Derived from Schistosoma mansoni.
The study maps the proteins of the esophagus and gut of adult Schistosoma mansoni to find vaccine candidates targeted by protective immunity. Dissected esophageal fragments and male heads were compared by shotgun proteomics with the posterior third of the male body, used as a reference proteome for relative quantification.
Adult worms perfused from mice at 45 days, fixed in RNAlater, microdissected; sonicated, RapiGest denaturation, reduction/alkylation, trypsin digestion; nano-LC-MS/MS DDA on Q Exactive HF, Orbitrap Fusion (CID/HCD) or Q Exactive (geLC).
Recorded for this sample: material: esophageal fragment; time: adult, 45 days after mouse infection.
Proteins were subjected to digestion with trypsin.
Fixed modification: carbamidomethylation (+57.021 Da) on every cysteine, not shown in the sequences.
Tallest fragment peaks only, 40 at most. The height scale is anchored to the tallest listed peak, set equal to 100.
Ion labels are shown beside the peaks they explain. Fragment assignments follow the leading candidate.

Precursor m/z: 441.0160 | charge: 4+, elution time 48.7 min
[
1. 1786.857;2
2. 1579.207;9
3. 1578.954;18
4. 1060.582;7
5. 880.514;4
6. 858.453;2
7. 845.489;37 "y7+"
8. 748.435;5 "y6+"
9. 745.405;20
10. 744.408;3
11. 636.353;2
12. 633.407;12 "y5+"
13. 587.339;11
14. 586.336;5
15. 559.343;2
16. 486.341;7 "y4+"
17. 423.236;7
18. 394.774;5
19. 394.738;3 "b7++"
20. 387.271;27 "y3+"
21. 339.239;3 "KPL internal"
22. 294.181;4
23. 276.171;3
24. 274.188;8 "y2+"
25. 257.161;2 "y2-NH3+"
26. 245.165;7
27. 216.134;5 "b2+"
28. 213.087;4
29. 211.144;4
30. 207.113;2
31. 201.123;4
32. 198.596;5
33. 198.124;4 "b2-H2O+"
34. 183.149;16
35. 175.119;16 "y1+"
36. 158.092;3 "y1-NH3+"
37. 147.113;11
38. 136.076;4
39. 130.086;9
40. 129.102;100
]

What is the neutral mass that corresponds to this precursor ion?
1760.035 Da. Working: subtract the proton mass 1.00728 from the m/z, then multiply by 4.

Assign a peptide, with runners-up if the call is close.
SKPLKSFKPDFVLVR
Est. probability: 98%

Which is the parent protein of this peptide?
Putative synapsin (A0A3Q0KL50), residues 233 to 247.